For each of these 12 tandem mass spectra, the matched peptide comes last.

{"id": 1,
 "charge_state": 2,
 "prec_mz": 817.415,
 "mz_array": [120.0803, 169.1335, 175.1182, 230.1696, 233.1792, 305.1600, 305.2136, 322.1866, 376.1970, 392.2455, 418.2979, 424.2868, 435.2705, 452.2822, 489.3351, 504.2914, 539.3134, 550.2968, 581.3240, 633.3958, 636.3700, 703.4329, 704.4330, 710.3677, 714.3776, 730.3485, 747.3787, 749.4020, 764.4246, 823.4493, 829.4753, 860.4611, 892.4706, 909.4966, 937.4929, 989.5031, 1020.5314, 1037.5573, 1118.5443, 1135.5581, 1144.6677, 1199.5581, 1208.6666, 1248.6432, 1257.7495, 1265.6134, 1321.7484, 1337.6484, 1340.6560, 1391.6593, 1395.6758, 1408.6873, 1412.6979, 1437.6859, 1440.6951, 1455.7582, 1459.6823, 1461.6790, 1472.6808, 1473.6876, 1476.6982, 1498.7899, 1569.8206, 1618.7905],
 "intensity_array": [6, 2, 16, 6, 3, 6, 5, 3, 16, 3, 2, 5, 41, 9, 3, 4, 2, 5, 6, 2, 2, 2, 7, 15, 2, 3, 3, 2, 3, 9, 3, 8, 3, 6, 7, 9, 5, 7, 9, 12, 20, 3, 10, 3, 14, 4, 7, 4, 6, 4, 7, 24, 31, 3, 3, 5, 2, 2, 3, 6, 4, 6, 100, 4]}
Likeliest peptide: (tmtpro)-FEELNM(ox)DLFR
ID confidence: near certain
Assignments:
* 120.0803 = F immonium
* 175.1182 = y1
* 305.1600 = y2-NH3
* 305.2136 = cleaved tag
* 322.1866 = y2
* 424.2868 = a1
* 435.2705 = y3
* 452.2822 = b1
* 550.2968 = y4
* 581.3240 = b2
* 710.3677 = b3
* 747.3787 = y6-CH4SO
* 823.4493 = b4
* 860.4611 = y7-CH4SO
* 909.4966 = a5
* 937.4929 = b5
* 989.5031 = y8-CH4SO
* 1020.5314 = b6-CH4SO
* 1118.5443 = y9-CH4SO
* 1135.5581 = b7-CH4SO
* 1199.5581 = b7
* 1248.6432 = b8-CH4SO

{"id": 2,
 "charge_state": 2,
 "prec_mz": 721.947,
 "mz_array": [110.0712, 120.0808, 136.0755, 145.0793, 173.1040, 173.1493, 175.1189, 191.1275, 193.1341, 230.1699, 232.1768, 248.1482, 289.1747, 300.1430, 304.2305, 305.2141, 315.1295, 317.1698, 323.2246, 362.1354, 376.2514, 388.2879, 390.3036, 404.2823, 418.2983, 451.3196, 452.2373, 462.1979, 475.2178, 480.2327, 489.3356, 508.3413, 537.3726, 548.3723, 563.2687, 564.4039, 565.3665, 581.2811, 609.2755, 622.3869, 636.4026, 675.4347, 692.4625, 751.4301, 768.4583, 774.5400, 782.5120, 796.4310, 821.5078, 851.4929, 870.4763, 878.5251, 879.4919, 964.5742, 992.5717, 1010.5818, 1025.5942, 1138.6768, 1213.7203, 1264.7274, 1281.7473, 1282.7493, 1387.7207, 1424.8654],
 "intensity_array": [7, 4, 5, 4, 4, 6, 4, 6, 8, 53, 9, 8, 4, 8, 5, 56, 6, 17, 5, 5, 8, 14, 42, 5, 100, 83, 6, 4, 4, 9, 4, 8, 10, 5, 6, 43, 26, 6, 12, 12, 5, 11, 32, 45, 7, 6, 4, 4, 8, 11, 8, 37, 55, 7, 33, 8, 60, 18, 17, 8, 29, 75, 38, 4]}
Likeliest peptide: (tmtpro)-LFGEQLK(tmtpro)
ID confidence: near certain
Assignments:
* 120.0808 = F immonium
* 305.2141 = cleaved tag
* 315.1295 = internal GEQ
* 390.3036 = a1
* 418.2983 = b1
* 451.3196 = y1
* 462.1979 = internal FGEQ
* 537.3726 = a2
* 564.4039 = y2
* 565.3665 = b2
* 622.3869 = b3
* 675.4347 = y3-NH3
* 692.4625 = y3
* 751.4301 = b4
* 821.5078 = y4
* 851.4929 = a5
* 878.5251 = y5
* 879.4919 = b5
* 964.5742 = a6
* 992.5717 = b6
* 1025.5942 = y6

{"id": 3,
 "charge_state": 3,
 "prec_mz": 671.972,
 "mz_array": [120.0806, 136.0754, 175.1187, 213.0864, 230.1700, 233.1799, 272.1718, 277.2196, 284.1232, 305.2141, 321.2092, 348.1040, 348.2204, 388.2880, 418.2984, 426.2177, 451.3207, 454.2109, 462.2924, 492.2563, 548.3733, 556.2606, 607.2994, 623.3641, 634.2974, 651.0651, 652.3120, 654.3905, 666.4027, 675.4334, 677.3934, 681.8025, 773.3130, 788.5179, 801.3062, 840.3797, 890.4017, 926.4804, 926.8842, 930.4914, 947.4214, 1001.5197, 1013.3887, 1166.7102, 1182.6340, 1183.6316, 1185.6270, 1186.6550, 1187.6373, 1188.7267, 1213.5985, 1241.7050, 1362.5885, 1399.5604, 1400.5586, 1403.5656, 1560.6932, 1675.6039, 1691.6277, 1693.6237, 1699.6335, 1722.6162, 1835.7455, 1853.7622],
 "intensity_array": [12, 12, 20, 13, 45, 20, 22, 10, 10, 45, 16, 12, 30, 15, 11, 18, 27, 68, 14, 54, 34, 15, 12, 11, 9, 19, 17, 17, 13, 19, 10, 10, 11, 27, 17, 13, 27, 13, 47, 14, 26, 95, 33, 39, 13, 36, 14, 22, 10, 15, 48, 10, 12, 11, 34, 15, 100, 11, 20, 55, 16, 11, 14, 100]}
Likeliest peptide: [+304.2071]-C[+45.9877]PTC[+45.9877]PDAC[+45.9877]SSK[+304.2071]R
ID confidence: very likely
Assignments:
* 175.1187 = y1
* 284.1232 = internal PDA
* 305.2141 = cleaved tag
* 348.1040 = internal PTC[+45.9877]
* 426.2177 = a1
* 454.2109 = b1
* 492.2563 = y6-H2O^2
* 607.2994 = y8^2
* 634.2974 = b3-H2O
* 652.3120 = b3
* 681.8025 = y9^2
* 773.3130 = a4
* 801.3062 = b4
* 1001.5197 = y6
* 1013.3887 = b6
* 1213.5985 = y8
* 1362.5885 = y9
* 1560.6932 = y11

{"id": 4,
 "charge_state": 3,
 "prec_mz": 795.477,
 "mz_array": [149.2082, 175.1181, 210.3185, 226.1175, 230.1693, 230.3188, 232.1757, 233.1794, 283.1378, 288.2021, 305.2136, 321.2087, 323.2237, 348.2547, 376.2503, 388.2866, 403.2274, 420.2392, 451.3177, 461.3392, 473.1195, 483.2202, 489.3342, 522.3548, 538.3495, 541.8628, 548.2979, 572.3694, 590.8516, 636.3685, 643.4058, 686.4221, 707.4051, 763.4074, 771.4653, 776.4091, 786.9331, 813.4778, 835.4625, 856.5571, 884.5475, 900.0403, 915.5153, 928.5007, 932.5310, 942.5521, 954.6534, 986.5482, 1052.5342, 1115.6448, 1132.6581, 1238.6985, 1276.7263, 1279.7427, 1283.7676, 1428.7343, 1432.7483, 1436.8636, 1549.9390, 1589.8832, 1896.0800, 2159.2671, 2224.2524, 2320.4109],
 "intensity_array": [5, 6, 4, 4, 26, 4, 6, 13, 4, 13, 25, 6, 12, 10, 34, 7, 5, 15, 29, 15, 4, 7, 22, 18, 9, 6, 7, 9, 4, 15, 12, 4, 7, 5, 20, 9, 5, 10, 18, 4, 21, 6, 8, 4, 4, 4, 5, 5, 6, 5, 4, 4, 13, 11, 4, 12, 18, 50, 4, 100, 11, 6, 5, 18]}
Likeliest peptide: (tmtpro)-AIM(ox)AQLPQEQK(tmtpro)AK(tmtpro)
ID confidence: near certain
Assignments:
* 305.2136 = cleaved tag
* 348.2547 = a1
* 376.2503 = b1
* 451.3177 = y1
* 461.3392 = a2
* 483.2202 = internal PQEQ
* 489.3342 = b2
* 522.3548 = y2
* 541.8628 = y4^2
* 572.3694 = b3-CH4SO
* 636.3685 = b3
* 643.4058 = b4-CH4SO
* 707.4051 = b4
* 771.4653 = b5-CH4SO
* 835.4625 = b5
* 884.5475 = b6-CH4SO
* 915.5153 = internal PQEQK(tmtpro)
* 954.6534 = y3
* 986.5482 = internal PQEQK(tmtpro)A
* 1238.6985 = b9-CH4SO
* 1436.8636 = y7
* 1549.9390 = y8
* 1896.0800 = y11

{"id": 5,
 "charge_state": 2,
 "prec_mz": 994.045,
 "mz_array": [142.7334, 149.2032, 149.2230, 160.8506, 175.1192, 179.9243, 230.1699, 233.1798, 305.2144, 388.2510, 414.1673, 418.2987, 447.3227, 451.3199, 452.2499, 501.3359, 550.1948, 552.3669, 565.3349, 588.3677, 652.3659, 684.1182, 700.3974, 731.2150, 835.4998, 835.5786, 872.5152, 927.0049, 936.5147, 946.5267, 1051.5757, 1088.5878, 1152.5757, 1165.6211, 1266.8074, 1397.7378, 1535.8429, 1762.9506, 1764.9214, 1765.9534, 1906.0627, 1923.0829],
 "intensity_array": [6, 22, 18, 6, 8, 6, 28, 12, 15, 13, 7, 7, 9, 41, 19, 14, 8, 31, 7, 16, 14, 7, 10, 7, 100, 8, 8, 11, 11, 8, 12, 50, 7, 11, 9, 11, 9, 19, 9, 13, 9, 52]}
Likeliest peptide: (tmtpro)-M(ox)LSLGNSEPWTK(tmtpro)
ID confidence: near certain
Assignments:
* 305.2144 = cleaved tag
* 451.3199 = y1
* 452.2499 = b1
* 501.3359 = b2-CH4SO
* 552.3669 = y2
* 565.3349 = b2
* 588.3677 = b3-CH4SO
* 652.3659 = b3
* 835.4998 = y4
* 872.5152 = b6-CH4SO
* 936.5147 = b6
* 946.5267 = y5-H2O
* 1051.5757 = y6
* 1088.5878 = b8-CH4SO
* 1165.6211 = y7
* 1535.8429 = y11

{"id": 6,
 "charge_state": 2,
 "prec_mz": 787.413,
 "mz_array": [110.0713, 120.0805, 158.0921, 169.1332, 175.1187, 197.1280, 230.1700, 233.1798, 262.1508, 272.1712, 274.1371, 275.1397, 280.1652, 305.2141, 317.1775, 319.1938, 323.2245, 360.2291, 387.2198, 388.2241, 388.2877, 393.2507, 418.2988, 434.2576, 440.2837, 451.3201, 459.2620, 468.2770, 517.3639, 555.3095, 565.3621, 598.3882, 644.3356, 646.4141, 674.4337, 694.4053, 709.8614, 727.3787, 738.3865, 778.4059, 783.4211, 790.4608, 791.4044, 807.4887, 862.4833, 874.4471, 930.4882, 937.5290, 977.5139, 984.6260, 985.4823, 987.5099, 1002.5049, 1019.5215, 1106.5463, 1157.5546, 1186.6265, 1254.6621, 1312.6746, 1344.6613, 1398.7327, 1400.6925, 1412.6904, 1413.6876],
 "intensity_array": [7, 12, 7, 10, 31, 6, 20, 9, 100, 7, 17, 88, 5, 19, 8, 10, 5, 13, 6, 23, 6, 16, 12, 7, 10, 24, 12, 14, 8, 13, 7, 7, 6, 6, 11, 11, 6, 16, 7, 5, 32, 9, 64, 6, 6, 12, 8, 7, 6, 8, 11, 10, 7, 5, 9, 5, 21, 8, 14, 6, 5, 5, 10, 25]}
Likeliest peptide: (tmtpro)-YSLDFGPLDSR
ID confidence: near certain
Assignments:
* 120.0805 = F immonium
* 158.0921 = y1-NH3
* 175.1187 = y1
* 262.1508 = y2
* 305.2141 = cleaved tag
* 440.2837 = a1
* 468.2770 = b1
* 555.3095 = b2
* 644.3356 = y6
* 778.4059 = prec-H2O^2
* 783.4211 = b4
* 791.4044 = y7
* 930.4882 = b5
* 987.5099 = b6
* 1019.5215 = y9
* 1106.5463 = y10
* 1312.6746 = b9

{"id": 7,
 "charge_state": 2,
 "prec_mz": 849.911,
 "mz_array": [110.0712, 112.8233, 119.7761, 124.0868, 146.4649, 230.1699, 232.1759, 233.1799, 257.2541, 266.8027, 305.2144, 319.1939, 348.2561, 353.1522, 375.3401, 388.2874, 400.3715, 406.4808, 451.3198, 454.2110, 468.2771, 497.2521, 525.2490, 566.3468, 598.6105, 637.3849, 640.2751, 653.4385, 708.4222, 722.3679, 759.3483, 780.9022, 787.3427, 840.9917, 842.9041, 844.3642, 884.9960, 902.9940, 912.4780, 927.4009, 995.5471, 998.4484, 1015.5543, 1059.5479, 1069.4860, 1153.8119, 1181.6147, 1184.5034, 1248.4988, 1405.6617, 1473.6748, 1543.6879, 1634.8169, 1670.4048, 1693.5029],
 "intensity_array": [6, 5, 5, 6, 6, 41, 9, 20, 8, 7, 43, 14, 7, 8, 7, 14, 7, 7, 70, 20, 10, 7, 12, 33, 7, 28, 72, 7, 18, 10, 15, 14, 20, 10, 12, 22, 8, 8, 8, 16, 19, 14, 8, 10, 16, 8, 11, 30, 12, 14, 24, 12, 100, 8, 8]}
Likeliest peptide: [+304.2071]-C[+45.9877]ADFGM[+15.9949]AADK[+304.2071]
ID confidence: very likely
Assignments:
* 305.2144 = cleaved tag
* 451.3198 = y1
* 454.2110 = b1
* 497.2521 = a2
* 525.2490 = b2
* 566.3468 = y2
* 637.3849 = y3
* 640.2751 = b3
* 708.4222 = y4
* 759.3483 = a4
* 787.3427 = b4
* 844.3642 = b5
* 912.4780 = y6
* 927.4009 = b6-CH4SO
* 995.5471 = y7-CH4SO
* 1059.5479 = y7
* 1181.6147 = y9-CH4SO
* 1184.5034 = b9-CH4SO
* 1248.4988 = b9

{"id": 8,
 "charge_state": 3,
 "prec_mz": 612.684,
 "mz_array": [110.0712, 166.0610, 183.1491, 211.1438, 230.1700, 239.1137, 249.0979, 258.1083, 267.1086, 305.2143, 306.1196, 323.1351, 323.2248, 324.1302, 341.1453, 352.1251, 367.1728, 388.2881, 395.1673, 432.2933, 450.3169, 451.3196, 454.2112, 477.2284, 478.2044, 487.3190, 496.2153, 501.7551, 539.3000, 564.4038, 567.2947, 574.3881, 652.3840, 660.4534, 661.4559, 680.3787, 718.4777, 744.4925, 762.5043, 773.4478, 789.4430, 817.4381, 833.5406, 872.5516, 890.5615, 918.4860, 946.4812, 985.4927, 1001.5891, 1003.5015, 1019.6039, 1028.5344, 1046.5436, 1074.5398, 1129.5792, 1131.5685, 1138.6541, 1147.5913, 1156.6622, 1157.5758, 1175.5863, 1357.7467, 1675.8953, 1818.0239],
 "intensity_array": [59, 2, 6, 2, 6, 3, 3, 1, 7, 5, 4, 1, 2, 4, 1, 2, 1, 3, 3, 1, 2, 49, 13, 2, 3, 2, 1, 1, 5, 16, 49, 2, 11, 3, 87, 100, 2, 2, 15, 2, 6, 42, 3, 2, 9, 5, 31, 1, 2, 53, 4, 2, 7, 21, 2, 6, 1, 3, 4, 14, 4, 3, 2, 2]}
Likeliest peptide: [+304.2071]-C[+45.9877]LIHEGATPIK[+304.2071]
ID confidence: very likely
Assignments:
* 110.0712 = H immonium
* 183.1491 = internal PI-CO
* 211.1438 = internal PI
* 239.1137 = internal HE-CO
* 249.0979 = internal HE-H2O
* 258.1083 = internal EGA
* 267.1086 = internal HE
* 305.2143 = cleaved tag
* 306.1196 = internal HEG-H2O
* 324.1302 = internal HEG
* 395.1673 = internal HEGA
* 451.3196 = y1
* 454.2112 = b1
* 539.3000 = a2
* 564.4038 = y2
* 567.2947 = b2
* 652.3840 = a3
* 661.4559 = y3
* 680.3787 = b3
* 744.4925 = y4-H2O
* 762.5043 = y4
* 789.4430 = a4
* 817.4381 = b4
* 833.5406 = y5
* 872.5516 = y6-H2O
* 890.5615 = y6
* 918.4860 = a5
* 946.4812 = b5
* 985.4927 = b6-H2O
* 1001.5891 = y7-H2O
* 1003.5015 = b6
* 1019.6039 = y7
* 1046.5436 = a7
* 1074.5398 = b7
* 1138.6541 = y8-H2O
* 1147.5913 = a8
* 1156.6622 = y8
* 1157.5758 = b8-H2O
* 1175.5863 = b8

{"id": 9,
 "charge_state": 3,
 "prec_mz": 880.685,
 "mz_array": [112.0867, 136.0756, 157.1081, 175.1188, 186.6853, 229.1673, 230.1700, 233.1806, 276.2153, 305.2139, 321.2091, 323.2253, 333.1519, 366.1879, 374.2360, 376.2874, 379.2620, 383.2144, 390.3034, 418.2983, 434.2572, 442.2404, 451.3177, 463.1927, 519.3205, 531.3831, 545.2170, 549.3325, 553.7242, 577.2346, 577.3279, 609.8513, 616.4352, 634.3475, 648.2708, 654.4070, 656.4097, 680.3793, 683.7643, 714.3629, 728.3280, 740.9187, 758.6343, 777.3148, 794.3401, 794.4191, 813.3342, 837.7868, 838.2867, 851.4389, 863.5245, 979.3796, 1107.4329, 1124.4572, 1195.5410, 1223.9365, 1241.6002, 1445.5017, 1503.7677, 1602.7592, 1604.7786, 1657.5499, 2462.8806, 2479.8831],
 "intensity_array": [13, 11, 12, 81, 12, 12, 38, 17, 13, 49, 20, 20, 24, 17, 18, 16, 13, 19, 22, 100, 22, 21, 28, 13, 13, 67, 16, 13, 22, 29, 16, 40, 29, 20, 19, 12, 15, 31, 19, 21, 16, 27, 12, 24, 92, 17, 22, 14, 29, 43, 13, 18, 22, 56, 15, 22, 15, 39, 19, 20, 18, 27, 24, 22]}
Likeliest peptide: [+304.2071]-LLC[+45.9877]NGDNDC[+45.9877]GDQSDEANC[+45.9877]RR
ID confidence: very likely
Assignments:
* 112.0867 = R-NH3 immonium
* 157.1081 = y1-H2O
* 175.1188 = y1
* 305.2139 = cleaved tag
* 333.1519 = y5^2
* 390.3034 = a1
* 418.2983 = b1
* 463.1927 = y3-NH3
* 531.3831 = b2
* 553.7242 = y9-H2O^2
* 577.2346 = y4-NH3
* 648.2708 = y5-NH3
* 680.3793 = b3
* 777.3148 = y6-NH3
* 794.3401 = y6
* 794.4191 = b4
* 837.7868 = y14^2
* 851.4389 = b5
* 979.3796 = y8-NH3
* 1107.4329 = y9-NH3
* 1124.4572 = y9
* 1195.5410 = b8
* 1445.5017 = y12
* 1657.5499 = y14-NH3

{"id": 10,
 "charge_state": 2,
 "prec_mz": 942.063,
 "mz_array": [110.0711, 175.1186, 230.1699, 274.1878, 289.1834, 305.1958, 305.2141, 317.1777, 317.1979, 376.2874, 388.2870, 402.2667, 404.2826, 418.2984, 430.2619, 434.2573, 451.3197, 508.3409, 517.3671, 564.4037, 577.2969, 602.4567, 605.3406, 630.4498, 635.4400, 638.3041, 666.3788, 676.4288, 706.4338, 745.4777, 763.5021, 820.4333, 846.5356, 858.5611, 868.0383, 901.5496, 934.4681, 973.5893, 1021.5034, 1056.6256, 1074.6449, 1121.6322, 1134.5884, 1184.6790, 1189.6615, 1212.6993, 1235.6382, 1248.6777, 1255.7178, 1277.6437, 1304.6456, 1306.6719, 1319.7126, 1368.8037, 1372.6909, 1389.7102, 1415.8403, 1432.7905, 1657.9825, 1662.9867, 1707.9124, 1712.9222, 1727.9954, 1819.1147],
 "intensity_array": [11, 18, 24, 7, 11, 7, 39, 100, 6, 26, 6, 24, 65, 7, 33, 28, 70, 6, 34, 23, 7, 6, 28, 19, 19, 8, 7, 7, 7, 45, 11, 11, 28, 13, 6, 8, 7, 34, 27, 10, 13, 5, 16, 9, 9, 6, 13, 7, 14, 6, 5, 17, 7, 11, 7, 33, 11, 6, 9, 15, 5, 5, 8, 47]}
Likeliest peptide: (tmtpro)-VLLDLDM(ox)QAIK(tmtpro)
ID confidence: near certain
Assignments:
* 305.2141 = cleaved tag
* 376.2874 = a1
* 404.2826 = b1
* 451.3197 = y1
* 517.3671 = b2
* 564.4037 = y2
* 602.4567 = a3
* 630.4498 = b3
* 635.4400 = y3
* 745.4777 = b4
* 763.5021 = y4
* 846.5356 = y5-CH4SO
* 858.5611 = b5
* 973.5893 = b6
* 1056.6256 = b7-CH4SO
* 1074.6449 = y7-CH4SO
* 1184.6790 = b8-CH4SO
* 1248.6777 = b8
* 1255.7178 = b9-CH4SO
* 1319.7126 = b9
* 1368.8037 = b10-CH4SO
* 1415.8403 = y10-CH4SO
* 1432.7905 = b10

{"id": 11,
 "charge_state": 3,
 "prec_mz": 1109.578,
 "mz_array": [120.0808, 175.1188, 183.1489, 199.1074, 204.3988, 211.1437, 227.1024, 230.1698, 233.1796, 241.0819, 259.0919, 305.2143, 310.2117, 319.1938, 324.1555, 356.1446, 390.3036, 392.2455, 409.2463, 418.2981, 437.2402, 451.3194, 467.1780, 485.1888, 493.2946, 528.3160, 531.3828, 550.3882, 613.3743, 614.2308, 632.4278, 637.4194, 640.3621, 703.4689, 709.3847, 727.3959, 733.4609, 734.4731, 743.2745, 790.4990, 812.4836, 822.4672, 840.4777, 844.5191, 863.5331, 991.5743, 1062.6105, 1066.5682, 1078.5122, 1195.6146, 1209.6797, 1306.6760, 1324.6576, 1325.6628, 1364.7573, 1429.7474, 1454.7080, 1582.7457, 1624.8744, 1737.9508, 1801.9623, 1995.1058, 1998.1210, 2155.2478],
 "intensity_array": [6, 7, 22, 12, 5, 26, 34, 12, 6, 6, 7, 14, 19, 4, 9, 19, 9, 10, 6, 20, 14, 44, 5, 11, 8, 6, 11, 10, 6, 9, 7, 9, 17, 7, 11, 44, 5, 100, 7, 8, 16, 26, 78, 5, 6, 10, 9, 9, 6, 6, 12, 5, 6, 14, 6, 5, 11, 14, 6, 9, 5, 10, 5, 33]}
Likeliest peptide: (tmtpro)-STFSLPEEEEEPEPLVFAEQPSVK(tmtpro)
ID confidence: near certain
Assignments:
* 120.0808 = F immonium
* 183.1489 = internal LP-CO
* 199.1074 = internal PE-CO
* 211.1437 = internal LP
* 227.1024 = internal PE
* 241.0819 = internal EE-H2O
* 259.0919 = internal EE
* 305.2143 = cleaved tag
* 310.2117 = y3-H2O^2
* 324.1555 = internal PEP
* 356.1446 = internal PEE
* 392.2455 = b1
* 437.2402 = internal PEPL
* 451.3194 = y1
* 485.1888 = internal PEEE
* 493.2946 = b2
* 528.3160 = internal PLVFA
* 550.3882 = y2
* 614.2308 = internal PEEEE
* 637.4194 = y3
* 640.3621 = b3
* 709.3847 = b4-H2O
* 727.3959 = b4
* 734.4731 = y4
* 743.2745 = internal PEEEEE
* 812.4836 = a5
* 822.4672 = b5-H2O
* 840.4777 = b5
* 844.5191 = y5-H2O
* 991.5743 = y6
* 1062.6105 = y7
* 1066.5682 = b7
* 1195.6146 = b8
* 1209.6797 = y8
* 1324.6576 = b9
* 1582.7457 = b11

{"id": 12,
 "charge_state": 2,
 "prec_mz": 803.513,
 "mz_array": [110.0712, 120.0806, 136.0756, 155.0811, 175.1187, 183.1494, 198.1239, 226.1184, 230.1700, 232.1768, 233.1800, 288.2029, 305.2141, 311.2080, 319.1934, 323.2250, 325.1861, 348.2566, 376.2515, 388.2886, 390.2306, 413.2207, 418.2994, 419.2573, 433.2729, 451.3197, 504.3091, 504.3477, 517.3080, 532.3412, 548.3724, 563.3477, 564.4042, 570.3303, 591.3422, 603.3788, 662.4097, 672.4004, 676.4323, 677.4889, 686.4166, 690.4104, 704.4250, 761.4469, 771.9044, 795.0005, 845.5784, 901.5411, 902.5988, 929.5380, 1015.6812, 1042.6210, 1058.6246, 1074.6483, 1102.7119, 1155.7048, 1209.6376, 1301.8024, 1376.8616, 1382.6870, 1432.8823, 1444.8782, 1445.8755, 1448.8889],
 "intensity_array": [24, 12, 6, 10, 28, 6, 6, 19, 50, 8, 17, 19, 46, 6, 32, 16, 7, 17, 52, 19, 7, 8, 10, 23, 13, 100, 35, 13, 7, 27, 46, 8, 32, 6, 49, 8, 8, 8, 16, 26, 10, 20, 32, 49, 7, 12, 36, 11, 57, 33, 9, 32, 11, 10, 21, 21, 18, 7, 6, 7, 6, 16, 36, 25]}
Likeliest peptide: (tmtpro)-AQSLGPALLK(tmtpro)
ID confidence: near certain
Assignments:
* 155.0811 = internal GP
* 226.1184 = internal GPA
* 305.2141 = cleaved tag
* 348.2566 = a1
* 376.2515 = b1
* 451.3197 = y1
* 504.3091 = b2
* 563.3477 = a3
* 564.4042 = y2
* 591.3422 = b3
* 676.4323 = a4
* 677.4889 = y3
* 686.4166 = b4-H2O
* 704.4250 = b4
* 761.4469 = b5
* 795.0005 = prec-NH3^2
* 845.5784 = y5
* 901.5411 = a7
* 902.5988 = y6
* 929.5380 = b7
* 1015.6812 = y7
* 1042.6210 = b8
* 1102.7119 = y8
* 1155.7048 = b9

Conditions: Sample: Mus musculus. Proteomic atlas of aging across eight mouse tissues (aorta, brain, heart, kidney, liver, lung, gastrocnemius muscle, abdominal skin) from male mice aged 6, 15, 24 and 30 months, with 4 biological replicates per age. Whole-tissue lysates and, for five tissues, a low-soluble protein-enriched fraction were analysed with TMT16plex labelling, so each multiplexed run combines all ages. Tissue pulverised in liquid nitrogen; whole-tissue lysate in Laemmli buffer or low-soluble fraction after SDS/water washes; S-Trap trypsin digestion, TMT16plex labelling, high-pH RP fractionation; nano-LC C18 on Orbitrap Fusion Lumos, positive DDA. The digestion used trypsin. Which instrument? Orbitrap Fusion Lumos.